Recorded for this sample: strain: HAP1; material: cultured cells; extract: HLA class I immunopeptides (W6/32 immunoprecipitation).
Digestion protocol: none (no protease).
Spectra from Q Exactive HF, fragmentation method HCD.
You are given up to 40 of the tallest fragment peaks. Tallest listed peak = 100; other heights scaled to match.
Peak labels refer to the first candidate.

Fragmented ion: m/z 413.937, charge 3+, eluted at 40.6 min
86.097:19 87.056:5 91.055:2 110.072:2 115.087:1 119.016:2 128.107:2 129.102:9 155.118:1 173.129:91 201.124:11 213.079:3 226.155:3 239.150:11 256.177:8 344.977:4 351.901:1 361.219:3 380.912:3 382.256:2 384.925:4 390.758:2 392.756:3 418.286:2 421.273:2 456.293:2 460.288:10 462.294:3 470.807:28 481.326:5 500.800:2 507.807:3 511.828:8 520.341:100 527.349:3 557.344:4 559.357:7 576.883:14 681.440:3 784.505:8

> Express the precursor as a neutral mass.
1238.789 Da, the result of (m/z minus 1.00728) times 3.

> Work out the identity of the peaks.
y3 +RSV: 361.219
y4 +V: 460.288
y5 +V: 559.357
y7 +PK: 784.505
y7++: 392.756
y8++ +R: 470.807
y9++ +V: 520.341
y10++ +L: 576.883
y10+++: 384.925
b2 +SL: 201.124
b4 +VR: 456.293
b6 +PK: 681.440
b7++ +V: 390.758
y8-NH3++: 462.294
y9-NH3++: 511.828
a2: 173.129
int(PK): 226.155
int(VR): 256.177
int(RPK): 382.256
int(VRPK): 481.326
L/I immonium: 86.097

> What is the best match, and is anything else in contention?
SLVRPKVVRSV - 0.99